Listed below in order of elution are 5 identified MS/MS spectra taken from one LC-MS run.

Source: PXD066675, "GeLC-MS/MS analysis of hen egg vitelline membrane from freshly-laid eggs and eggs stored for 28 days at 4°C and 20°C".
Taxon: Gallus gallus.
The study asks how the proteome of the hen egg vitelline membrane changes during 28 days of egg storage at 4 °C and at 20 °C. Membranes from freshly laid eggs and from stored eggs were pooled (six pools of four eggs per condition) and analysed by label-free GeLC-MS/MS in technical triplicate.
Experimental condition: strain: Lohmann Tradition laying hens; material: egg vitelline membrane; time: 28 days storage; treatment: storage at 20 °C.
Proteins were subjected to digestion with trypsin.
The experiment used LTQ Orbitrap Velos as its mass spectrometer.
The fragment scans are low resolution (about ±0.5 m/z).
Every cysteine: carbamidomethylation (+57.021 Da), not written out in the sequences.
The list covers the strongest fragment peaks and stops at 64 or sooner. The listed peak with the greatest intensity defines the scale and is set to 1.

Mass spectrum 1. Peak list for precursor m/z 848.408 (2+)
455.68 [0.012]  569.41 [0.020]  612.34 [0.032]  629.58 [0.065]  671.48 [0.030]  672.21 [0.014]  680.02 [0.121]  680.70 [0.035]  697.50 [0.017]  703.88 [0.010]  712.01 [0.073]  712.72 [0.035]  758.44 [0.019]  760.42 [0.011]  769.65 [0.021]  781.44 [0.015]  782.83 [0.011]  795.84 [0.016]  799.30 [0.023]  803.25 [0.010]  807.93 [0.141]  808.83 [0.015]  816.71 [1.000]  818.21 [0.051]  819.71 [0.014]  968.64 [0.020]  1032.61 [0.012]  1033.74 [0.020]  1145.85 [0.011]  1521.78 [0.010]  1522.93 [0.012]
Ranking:
* ASDLFLGSM(ox)EPSRNR (90%)
Mods: oxidation on M9; Formula: C70H114N22O25S; Explained intensity: 8%; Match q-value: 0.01
Peak assignments: 612.34 -> y5-NH3, 712.01 -> y12++, 758.44 -> y6, 769.65 -> y13++, 1521.78 -> b14

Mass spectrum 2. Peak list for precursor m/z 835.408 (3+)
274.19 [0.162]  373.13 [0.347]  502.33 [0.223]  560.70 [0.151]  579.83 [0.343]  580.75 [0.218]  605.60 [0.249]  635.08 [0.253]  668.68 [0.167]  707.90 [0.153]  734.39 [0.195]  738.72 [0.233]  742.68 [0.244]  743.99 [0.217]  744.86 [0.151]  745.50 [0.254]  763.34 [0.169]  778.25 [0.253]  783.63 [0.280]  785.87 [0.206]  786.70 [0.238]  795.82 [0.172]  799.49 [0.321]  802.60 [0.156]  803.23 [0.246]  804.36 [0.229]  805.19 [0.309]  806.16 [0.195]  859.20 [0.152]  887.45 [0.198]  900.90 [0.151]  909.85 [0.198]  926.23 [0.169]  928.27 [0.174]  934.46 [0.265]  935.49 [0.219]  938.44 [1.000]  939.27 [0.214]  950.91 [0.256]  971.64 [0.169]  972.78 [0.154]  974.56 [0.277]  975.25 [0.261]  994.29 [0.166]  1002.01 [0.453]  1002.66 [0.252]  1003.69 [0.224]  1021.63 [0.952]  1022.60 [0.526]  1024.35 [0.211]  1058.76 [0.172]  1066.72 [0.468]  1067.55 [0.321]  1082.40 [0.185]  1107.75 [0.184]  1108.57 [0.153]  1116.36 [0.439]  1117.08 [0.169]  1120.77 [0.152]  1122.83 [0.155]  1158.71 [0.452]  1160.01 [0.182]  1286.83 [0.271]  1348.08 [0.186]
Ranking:
* CLVEKGDVAFVQHSTVEENTGGK (99%)
Mods: only the fixed ones; Formula: C106H170N30O38S; Explained intensity: 47%; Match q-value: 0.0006
Peak assignments: 274.19 -> b2, 373.13 -> b3, 502.33 -> b4, 560.70 -> b10++, 579.83 -> y11++, 605.60 -> y6, 668.68 -> y19+++, 734.39 -> y7, 742.68 -> b13++, 802.60 -> b7 or y15++, 909.85 -> y17++, 934.46 -> y9, 938.44 -> y18++, 950.91 -> b17++, 1002.01 -> y19++, 1021.63 -> y10, 1022.60 -> y10 isotope, 1066.72 -> y20++, 1116.36 -> y21++, 1122.83 -> b20++, 1158.71 -> y11, 1286.83 -> y12

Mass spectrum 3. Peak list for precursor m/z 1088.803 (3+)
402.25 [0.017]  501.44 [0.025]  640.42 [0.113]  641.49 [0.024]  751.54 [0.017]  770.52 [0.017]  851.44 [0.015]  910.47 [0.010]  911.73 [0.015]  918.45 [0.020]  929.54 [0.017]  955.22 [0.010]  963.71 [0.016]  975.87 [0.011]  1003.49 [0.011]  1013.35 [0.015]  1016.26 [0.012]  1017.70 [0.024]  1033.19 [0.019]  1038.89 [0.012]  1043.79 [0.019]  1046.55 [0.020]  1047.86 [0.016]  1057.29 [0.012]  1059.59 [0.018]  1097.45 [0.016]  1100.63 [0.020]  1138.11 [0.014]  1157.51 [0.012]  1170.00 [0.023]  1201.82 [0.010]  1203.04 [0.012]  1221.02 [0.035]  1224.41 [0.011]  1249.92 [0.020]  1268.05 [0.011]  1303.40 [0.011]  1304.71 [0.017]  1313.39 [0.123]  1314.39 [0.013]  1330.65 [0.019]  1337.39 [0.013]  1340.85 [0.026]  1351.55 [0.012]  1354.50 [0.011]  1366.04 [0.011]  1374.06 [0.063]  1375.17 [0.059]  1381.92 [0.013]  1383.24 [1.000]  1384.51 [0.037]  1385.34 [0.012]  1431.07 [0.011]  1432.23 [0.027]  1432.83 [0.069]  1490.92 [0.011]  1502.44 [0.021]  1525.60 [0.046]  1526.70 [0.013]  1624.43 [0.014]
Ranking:
* NTWVPVEGSRDVCNCCETGNCEPPALSR (90%)
Mods: only the fixed ones; Formula: C131H206N42O48S4; Explained intensity: 18%; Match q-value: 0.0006
Peak assignments: 501.44 -> b4, 640.42 -> y6, 641.49 -> y6 isotope, 1100.63 -> y10, 1313.39 -> b22++, 1340.85 -> b12, 1432.23 -> y25++, 1502.44 -> b26++, 1525.60 -> y26++

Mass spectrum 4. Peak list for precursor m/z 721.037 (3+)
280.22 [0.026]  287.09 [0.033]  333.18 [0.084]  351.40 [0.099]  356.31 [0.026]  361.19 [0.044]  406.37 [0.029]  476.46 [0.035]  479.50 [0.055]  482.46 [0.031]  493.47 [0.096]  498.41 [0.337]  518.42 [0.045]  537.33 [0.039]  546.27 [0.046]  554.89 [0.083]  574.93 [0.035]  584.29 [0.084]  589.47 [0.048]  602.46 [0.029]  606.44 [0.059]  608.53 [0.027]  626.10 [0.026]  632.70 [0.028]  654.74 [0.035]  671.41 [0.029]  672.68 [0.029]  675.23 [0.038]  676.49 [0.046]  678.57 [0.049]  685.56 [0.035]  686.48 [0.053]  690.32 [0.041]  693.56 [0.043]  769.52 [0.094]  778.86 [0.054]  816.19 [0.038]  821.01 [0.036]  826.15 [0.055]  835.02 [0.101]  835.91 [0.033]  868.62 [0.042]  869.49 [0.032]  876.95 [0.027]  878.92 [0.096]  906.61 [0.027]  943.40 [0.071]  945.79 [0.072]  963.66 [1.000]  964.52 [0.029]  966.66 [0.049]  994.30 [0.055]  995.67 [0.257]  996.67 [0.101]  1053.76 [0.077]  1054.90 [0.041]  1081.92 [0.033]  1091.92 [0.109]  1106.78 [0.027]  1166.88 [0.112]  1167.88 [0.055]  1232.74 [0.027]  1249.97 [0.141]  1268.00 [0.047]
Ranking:
* LYVDKTFSVLPEYLSCAR (99%)
Mods: only the fixed ones; Formula: C99H153N23O29S; Explained intensity: 39%; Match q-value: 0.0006
Peak assignments: 406.37 -> y3, 493.47 -> y4, 498.41 -> y8++, 554.89 -> y9++, 584.29 -> b10++, 589.47 -> y5-NH3, 602.46 -> b5-NH3, 606.44 -> y5, 632.70 -> b11++, 769.52 -> y6, 835.02 -> b14++, 878.92 -> b15++, 943.40 -> y16++, 994.30 -> b17++, 995.67 -> y8, 996.67 -> y8 isotope, 1053.76 -> b9, 1054.90 -> b9 isotope, 1166.88 -> b10, 1167.88 -> b10 isotope

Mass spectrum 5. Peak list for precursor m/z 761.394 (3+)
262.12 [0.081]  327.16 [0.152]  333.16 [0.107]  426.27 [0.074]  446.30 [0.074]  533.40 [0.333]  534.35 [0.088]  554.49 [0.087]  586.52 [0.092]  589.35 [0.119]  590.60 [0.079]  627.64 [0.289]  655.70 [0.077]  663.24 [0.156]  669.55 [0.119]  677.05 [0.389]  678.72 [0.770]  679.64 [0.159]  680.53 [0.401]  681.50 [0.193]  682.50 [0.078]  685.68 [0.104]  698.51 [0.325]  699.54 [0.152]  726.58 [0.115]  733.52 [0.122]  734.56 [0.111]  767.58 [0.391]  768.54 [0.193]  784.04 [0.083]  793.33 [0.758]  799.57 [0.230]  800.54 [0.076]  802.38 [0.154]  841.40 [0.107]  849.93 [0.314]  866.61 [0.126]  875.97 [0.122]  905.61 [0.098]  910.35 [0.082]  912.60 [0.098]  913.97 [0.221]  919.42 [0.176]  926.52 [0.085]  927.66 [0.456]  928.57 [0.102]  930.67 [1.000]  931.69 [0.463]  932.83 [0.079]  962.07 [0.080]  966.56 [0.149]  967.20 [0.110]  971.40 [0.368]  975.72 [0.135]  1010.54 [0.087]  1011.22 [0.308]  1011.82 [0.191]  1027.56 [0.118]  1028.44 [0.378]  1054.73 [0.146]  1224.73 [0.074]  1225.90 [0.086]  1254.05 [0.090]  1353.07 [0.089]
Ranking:
* DILDQITKPNDVYSFSLASR (99%)
Mods: none; Formula: C101H160N26O34; Explained intensity: 72%; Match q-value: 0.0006
Peak assignments: 446.30 -> y4, 533.40 -> y5, 534.35 -> y5 isotope, 627.64 -> b11++, 669.55 -> y12-H2O++, 677.05 -> b12++, 678.72 -> y12++, 680.53 -> y6, 685.68 -> y18+++, 698.51 -> b6, 699.54 -> b6 isotope, 733.52 -> y13-H2O++, 767.58 -> y7, 768.54 -> y7 isotope, 784.04 -> y14-H2O++, 793.33 -> y14++, 799.57 -> b7, 800.54 -> b7 isotope, 802.38 -> b14++, 849.93 -> y15++, 866.61 -> b15-H2O++, 912.60 -> y8-H2O, 913.97 -> y16++, 919.42 -> b16++, 927.66 -> b8, 928.57 -> b8 isotope, 930.67 -> y8, 931.69 -> y8 isotope, 962.07 -> y17-H2O++, 971.40 -> y17++, 975.72 -> b17++, 1011.22 -> b18++, 1027.56 -> y18++, 1054.73 -> b19++